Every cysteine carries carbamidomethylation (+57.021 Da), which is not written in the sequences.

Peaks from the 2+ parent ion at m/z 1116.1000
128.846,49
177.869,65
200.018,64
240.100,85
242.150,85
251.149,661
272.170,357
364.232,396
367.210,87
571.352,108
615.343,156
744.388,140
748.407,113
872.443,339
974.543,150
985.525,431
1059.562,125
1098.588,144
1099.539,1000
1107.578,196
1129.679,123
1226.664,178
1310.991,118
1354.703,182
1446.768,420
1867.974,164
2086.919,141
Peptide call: IHLQQQQQQLLQEETLPR picked at isotope +1
Confidence: 90%
Modified residues: none | Chemical formula: C96H160N30O31 | Calculated monoisotopic mass: 2229.1866 Da | From protein: LIM domain-containing protein 1 (LIMD1, Q9UGP4)
Explained peaks:
m/z 251.149: b2
m/z 985.525: y8
m/z 364.232: b3
m/z 272.170: y2
m/z 872.443: y7
m/z 1226.664: y10
m/z 615.343: y5
m/z 744.388: y6
m/z 748.407: b6
m/z 242.150: int LQ

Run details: Sample organism: Homo sapiens. Conditions of this sample: run type: fraction series; strain: HEK293; material: cells; dose: 1 mg peptide; fraction: 03. Digestion protease: trypsin. Dissociation method: HCD.